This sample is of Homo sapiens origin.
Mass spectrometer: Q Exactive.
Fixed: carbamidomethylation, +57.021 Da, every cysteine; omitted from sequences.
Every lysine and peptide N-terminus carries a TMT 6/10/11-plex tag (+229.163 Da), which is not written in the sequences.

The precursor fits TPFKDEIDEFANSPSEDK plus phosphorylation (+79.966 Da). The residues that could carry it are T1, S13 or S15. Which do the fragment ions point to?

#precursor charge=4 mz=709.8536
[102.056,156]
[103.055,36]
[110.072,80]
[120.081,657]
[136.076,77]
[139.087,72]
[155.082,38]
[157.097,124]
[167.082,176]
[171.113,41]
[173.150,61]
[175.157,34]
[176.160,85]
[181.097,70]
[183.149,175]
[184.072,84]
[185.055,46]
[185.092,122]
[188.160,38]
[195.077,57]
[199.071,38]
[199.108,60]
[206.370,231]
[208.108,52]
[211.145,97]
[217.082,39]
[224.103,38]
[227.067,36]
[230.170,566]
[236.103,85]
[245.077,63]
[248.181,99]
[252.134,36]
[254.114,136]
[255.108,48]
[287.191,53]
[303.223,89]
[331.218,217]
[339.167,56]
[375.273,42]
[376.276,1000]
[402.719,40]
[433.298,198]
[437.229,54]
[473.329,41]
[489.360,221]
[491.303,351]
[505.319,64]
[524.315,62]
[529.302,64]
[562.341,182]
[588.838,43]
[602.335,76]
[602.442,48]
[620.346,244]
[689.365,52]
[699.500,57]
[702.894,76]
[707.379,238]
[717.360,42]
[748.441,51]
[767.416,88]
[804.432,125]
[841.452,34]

A modification at S13 accounts for y5^2+ at 402.719, y4 at 707.379 and y5 at 804.432, whereas one at S15 does not. With the modification on S13 there is a fit to b1 at 331.218, b8^2+ at 702.894 and b9^2+ at 767.416; with it on T1 there is not. TPFKDEIDEFANS(+79.97)PSEDK, modified at S13.

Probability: 0.99
Explained peaks: {"102.056": "Imm-E", "120.081": "Imm-F", "157.097": "int(PS-CO)", "167.082": "int(PS-H2O)", "185.092": "int(PS)", "199.071": "int(SE-H2O)", "217.082": "int(SE)", "227.067": "int(DE-H2O)", "230.170": "cleaved tag", "245.077": "int(DE)", "303.223": "a1", "331.218": "b1", "376.276": "y1", "402.719": "y5^2+", "437.229": "y6-H3PO4^2+", "491.303": "y2", "524.315": "b5^2+", "588.838": "b6^2+", "602.335": "y3-H2O", "620.346": "y3", "689.365": "y4-H2O", "702.894": "b8^2+", "707.379": "y4", "767.416": "b9^2+", "804.432": "y5"}